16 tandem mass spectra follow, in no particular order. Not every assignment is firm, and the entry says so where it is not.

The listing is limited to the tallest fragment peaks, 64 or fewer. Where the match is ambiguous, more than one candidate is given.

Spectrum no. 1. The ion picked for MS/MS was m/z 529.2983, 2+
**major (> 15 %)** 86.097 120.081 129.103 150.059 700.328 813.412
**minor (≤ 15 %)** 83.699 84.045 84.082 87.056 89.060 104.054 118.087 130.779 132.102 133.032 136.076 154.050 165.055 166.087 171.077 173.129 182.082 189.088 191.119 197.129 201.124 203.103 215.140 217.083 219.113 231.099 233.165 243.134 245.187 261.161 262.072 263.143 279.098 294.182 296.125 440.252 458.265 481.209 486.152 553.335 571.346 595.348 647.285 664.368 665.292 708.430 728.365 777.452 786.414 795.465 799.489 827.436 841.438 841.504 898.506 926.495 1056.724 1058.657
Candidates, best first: none found

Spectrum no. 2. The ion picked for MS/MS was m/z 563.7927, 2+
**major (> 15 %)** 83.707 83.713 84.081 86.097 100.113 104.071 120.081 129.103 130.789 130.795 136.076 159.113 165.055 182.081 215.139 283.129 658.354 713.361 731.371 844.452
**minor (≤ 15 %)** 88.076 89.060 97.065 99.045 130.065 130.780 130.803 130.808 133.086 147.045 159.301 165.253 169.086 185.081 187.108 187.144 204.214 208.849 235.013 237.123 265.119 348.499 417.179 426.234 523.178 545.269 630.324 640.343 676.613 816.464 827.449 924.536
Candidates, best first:
* SVKEWTITY	90%
Elemental formula: C53H79N11O16; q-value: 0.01
Fragment ions: {"imm. K-NH3": 84.081, "imm. L/I": 86.097, "imm. Y": 136.076, "a2": 159.113, "y1": 182.081, "b2": 187.108, "TI-CO internal": 187.144, "TI internal": 215.139, "y2-H2O": 265.119, "y2": 283.129, "EWT internal": 417.179, "b4-H2O": 426.234, "KEWT internal": 545.269, "b5": 630.324, "b6-H2O": 713.361, "b6": 731.371, "a7": 816.464, "b7": 844.452}

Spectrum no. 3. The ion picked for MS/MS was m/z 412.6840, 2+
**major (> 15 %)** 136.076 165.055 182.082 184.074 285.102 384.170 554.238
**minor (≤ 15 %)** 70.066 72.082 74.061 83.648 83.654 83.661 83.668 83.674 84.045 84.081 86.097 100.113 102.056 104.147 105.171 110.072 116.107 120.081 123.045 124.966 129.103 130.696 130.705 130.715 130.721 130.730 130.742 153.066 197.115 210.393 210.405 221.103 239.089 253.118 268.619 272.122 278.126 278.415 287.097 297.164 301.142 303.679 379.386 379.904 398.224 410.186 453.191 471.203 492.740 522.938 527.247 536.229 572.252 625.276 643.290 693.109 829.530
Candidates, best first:
* M(+15.99)HVSTAY	85%
* other	15%
Elemental formula: C35H53N9O12S
Fragment ions: {"imm. V": 72.082, "imm. T": 74.061, "imm. H": 110.072, "imm. Y": 136.076, "y1": 182.082, "b2-CH4SO": 221.103, "y2": 253.118, "b2": 285.102, "b3": 384.170, "b4-H2O": 453.191, "b4": 471.203, "b5-H2O": 554.238, "b5": 572.252, "b6-H2O": 625.276, "b6": 643.290}

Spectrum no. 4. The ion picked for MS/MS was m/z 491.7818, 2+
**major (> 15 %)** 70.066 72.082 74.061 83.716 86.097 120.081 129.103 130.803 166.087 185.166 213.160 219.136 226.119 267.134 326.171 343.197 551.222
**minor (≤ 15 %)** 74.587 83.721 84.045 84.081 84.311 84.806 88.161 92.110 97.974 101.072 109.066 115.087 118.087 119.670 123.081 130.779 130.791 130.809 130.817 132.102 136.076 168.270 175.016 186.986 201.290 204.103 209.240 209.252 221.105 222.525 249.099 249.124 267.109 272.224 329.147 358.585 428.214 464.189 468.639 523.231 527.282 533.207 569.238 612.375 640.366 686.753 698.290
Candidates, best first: not identified

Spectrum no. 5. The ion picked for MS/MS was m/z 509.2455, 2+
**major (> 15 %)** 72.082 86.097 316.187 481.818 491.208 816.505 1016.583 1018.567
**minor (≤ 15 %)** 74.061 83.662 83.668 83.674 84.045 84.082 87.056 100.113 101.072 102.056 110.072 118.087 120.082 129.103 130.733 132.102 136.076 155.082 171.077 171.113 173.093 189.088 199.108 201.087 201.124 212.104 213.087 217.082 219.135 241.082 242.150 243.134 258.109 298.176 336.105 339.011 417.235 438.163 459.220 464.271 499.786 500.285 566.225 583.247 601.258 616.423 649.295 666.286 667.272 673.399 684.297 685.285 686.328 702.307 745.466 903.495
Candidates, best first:
* QENTQTPTV	95%
Elemental formula: C41H68N12O18; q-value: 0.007
Fragment ions: {"imm. V": 72.082, "imm. T": 74.061, "imm. E-H2O": 84.045, "imm. N": 87.056, "a1": 101.072, "imm. E": 102.056, "y1": 118.087, "y2-H2O": 201.124, "y2": 219.135, "b2-NH3": 241.082, "b2": 258.109, "y3-H2O": 298.176, "y3": 316.187, "y4": 417.235, "b5-H2O": 583.247, "b5": 601.258, "b6-H2O": 684.297, "b6-NH3": 685.285, "b6": 702.307}

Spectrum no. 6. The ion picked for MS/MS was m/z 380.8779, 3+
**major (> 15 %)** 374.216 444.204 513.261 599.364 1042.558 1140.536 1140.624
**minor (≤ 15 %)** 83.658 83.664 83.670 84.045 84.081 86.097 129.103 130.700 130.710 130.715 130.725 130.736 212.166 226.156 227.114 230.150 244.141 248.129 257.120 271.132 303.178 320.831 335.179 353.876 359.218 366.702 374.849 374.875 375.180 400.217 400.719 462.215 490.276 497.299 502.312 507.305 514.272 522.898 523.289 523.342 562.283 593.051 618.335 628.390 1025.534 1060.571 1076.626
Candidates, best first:
* LM(+15.99)YKSKAQR	80%
* other	20%
Fragment ions: {"imm. Q-NH3": 84.045, "imm. K-NH3": 84.081, "imm. L/I": 86.097, "y2": 303.178, "y6++": 359.218, "y3": 374.216, "precursor-H2O+++": 374.875, "y4": 502.312, "y8++": 514.272, "precursor": 1140.624}

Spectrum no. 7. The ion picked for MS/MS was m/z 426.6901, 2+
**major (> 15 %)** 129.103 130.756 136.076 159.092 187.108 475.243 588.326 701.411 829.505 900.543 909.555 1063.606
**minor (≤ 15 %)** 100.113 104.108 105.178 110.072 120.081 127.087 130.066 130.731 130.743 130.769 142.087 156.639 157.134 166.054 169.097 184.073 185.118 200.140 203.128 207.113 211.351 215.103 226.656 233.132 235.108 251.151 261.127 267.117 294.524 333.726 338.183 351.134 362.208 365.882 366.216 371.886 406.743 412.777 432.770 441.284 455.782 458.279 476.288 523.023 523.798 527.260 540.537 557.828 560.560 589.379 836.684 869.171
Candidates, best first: unknown

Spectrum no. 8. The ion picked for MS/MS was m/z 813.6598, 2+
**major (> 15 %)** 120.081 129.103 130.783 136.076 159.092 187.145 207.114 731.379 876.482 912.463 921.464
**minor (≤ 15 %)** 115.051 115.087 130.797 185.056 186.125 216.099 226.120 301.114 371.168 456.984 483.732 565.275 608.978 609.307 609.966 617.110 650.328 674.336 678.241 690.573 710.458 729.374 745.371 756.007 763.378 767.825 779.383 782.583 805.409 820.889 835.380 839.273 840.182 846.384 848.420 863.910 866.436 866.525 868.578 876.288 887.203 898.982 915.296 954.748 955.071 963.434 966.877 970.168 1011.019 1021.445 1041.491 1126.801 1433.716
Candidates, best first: unassigned

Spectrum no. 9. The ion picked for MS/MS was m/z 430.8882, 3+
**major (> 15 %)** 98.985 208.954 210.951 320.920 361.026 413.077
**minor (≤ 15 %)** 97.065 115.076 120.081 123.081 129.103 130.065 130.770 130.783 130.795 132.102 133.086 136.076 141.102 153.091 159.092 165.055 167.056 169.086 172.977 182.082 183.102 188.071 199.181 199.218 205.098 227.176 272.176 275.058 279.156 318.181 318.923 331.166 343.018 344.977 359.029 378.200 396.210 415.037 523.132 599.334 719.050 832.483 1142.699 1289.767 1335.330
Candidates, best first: not identified

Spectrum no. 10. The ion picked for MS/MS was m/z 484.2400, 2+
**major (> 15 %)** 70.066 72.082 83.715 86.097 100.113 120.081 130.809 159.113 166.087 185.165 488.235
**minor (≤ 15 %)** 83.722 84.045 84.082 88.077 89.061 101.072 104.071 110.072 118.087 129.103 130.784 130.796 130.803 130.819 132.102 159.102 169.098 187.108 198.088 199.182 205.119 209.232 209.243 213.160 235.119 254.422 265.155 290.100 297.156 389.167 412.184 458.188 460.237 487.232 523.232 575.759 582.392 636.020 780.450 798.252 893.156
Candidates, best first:
* VSSDVQSVF	90%
Elemental formula: C42H66N10O16; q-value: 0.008
Fragment ions: {"imm. V": 72.082, "imm. Q-NH3": 84.045, "imm. Q": 101.072, "imm. F": 120.081, "a2": 159.113, "y1": 166.087, "b2-H2O": 169.098, "b2": 187.108, "y2": 265.155, "SSD internal": 290.100, "b4": 389.167, "b5": 488.235}

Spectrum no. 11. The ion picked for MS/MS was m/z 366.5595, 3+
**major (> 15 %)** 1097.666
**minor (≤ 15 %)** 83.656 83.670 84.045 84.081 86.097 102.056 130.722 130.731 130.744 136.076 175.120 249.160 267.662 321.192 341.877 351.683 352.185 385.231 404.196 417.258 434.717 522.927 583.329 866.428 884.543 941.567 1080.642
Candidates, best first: no confident match

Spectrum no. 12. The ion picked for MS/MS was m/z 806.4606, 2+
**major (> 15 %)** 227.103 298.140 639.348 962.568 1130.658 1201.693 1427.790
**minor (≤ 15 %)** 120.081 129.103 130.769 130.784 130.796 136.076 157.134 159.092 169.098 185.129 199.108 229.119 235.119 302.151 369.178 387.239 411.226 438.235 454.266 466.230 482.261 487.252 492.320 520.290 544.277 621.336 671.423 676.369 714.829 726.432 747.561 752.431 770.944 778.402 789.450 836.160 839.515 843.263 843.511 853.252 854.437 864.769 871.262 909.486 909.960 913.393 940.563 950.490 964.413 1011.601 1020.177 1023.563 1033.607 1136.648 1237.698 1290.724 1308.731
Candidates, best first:
* ALPEAPAPLLPHITAT	98%
Elemental formula: C75H122N18O21; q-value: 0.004
Fragment ions: {"a2": 157.134, "AP internal": 169.098, "b2": 185.129, "PE-CO internal": 199.108, "PE internal": 227.103, "PH internal": 235.119, "PEA internal": 298.140, "EAPA internal": 369.178, "b4": 411.226, "a5": 454.266, "PEAPA internal": 466.230, "b5": 482.261, "PAPLL internal": 492.320, "PHITA internal": 520.290, "y6-H2O": 621.336, "y6": 639.348, "PLLPHI internal": 671.423, "y7": 752.431, "y15++": 770.944, "y9": 962.568, "y10": 1033.607, "y11": 1130.658, "y12": 1201.693, "y14": 1427.790}

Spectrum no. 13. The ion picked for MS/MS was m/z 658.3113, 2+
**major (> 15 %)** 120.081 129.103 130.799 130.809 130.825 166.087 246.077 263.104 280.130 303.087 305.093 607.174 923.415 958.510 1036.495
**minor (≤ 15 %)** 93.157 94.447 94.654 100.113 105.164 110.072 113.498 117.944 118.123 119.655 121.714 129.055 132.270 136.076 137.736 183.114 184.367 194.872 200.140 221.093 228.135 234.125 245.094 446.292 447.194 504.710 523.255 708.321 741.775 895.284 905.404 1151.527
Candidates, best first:
* KSFETDTNLNF	90%
Elemental formula: C58H86N14O21; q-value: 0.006
Fragment ions: {"imm. F": 120.081, "y1": 166.087, "y2-NH3": 263.104, "y2": 280.130, "b6": 708.321, "b8-H2O": 905.404, "b8": 923.415, "b9": 1036.495}

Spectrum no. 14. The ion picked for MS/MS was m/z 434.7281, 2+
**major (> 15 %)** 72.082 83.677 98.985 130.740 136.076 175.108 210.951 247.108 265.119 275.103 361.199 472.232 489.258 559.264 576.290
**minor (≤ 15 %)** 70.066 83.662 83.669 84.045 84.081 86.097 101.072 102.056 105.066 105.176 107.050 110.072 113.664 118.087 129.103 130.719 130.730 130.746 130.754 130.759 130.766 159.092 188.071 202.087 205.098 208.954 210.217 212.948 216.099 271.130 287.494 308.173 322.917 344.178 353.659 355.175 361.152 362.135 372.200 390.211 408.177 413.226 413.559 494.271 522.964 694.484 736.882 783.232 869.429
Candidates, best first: none found

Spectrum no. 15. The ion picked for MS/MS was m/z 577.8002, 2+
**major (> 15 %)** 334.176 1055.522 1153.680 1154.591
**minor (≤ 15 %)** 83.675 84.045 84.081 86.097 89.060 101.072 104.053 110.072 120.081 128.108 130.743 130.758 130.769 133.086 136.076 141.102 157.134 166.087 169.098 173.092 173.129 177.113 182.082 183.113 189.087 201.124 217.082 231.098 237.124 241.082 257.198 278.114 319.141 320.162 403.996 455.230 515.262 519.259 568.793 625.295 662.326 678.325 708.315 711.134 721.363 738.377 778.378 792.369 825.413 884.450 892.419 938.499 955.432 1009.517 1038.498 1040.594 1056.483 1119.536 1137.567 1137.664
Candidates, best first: unassigned

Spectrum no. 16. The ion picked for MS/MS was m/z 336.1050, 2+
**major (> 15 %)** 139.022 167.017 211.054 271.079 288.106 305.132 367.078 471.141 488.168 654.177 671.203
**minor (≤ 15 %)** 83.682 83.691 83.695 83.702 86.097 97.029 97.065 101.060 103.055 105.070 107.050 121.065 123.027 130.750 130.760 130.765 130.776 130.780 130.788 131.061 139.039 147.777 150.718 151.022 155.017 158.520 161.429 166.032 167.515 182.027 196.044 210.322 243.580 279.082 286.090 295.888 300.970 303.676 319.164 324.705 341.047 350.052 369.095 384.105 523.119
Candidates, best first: no peptide assigned

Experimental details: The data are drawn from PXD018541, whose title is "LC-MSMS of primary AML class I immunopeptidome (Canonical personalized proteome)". Organism(s): Homo sapiens. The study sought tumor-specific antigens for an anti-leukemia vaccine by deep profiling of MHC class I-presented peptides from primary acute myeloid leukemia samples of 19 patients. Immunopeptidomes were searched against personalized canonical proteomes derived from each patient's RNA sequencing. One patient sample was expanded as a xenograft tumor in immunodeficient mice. No protease step here; the peptides were measured undigested. Measurements were performed with Q Exactive HF as the instrument.